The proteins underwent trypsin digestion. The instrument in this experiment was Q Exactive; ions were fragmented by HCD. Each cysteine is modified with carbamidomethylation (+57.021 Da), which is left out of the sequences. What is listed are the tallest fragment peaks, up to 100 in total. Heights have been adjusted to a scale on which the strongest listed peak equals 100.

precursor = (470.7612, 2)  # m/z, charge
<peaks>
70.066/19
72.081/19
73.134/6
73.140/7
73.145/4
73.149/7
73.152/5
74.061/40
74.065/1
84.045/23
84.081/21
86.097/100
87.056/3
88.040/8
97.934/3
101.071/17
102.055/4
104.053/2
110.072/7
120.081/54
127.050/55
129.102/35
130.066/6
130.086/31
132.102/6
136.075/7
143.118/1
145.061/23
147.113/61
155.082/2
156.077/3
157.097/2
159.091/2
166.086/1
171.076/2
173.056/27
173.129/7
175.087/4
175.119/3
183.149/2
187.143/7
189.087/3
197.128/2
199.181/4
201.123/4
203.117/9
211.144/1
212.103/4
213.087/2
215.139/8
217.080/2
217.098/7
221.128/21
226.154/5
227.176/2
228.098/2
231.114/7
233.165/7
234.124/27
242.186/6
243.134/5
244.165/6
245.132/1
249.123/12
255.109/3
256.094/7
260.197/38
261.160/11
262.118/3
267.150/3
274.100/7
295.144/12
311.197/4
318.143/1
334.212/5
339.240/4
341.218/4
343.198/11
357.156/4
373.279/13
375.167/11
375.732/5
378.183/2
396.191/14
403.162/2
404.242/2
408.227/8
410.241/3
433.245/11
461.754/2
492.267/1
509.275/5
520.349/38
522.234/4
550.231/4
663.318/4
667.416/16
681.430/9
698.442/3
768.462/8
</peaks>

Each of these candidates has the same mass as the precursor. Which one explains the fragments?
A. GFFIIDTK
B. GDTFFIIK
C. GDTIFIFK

B fits best. b and y ions that find a matching peak: 1 for A, 9 for B and 6 for C.

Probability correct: 99%
Peak identities: Imm-T at 74.061, Imm-K-NH3 at 84.081, Imm-L/I at 86.097, Imm-D at 88.040, Imm-F at 120.081, y1-H2O at 129.102, y1-NH3 at 130.086, a2 at 145.061, y1 at 147.113, b2 at 173.056, internal DT-CO at 189.087, internal II-CO at 199.181, internal DT at 217.080, internal TF-CO at 221.128, internal II at 227.176, internal TF-H2O at 231.114, internal FI-CO at 233.165, y2-H2O at 242.186, internal TF at 249.123, b3-H2O at 256.094, y2 at 260.197, internal FI at 261.160, internal FF-CO at 267.150, b3 at 274.100, internal FF at 295.144, y5++ at 334.212, y3 at 373.279, y6-H2O++ at 375.732, internal TFF-H2O at 378.183, internal TFF at 396.191, b4-H2O at 403.162, internal FFI at 408.227, y7-H2O++ at 433.245, p-H2O++ at 461.754, internal TFFI at 509.275, y4 at 520.349, b5-H2O at 550.231, b6-H2O at 663.318, y5 at 667.416, y6 at 768.462